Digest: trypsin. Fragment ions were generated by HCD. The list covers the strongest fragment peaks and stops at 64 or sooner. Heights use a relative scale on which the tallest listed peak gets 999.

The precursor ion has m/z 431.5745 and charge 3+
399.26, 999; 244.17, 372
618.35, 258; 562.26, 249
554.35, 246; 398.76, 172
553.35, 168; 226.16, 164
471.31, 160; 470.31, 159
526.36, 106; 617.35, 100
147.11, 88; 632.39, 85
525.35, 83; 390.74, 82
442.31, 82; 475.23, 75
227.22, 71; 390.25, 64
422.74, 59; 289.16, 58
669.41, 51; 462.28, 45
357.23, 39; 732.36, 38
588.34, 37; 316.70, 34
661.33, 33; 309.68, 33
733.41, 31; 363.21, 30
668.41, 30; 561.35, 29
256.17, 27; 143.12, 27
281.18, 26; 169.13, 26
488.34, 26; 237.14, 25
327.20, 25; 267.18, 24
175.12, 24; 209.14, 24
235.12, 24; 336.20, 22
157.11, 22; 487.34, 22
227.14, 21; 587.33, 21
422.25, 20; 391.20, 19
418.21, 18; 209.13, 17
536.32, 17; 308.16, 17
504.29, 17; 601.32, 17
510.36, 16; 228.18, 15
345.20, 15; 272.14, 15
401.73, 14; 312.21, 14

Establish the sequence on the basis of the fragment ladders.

Precursor: m/z 431.5745; charge: 3+; neutral mass: 1291.702 Da.

From a start of water plus a proton (19.018), the y ions read from the C-terminal end:
y1 175.12: +156.10 = R
y2 289.16: +114.04 = N
y3 418.21: +129.05 = E
y4 475.23: +57.02 = G
y5 562.26: +87.03 = S
y6 661.33: +99.07 = V
y7 732.36: +71.03 = A
MH+ exceeds the last y ion by 560.35, corresponding to a gap of unknown composition

b ions: N-terminus first, starting mass one proton (1.007):
b2 226.16: +225.15 = a gap (could be K + P, in either order)
b3 363.21: +137.05 = H
b4 462.28: +99.07 = V
b5 561.35: +99.07 = V
b6 632.39: +71.04 = A

Putting the steps together: [225.15 Da]HVVAVSGENR. This is not a full sequence.

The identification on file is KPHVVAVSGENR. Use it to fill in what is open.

The gap of 225.15 is KP, calculated 225.148.
Its calculated mass is 1291.700 Da, and the precursor gives 1291.702.

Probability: 99%
Annotation: 175.12 y1 +R, 289.16 y2 +N, 418.21 y3 +E, 475.23 y4 +G, 562.26 y5 +S, 661.33 y6 +V, 732.36 y7 +A, 226.16 b2 +KP, 363.21 b3 +H, 462.28 b4 +V, 561.35 b5 +V, 281.18 b5^2, 632.39 b6 +A, 316.70 b6^2, 157.11 y1-H2O, 272.14 y2-NH3, 209.13 b2-NH3, 345.20 b3-H2O, 357.23 b7-H2O^2, 336.20 internal HVV, 504.29 internal PHVVA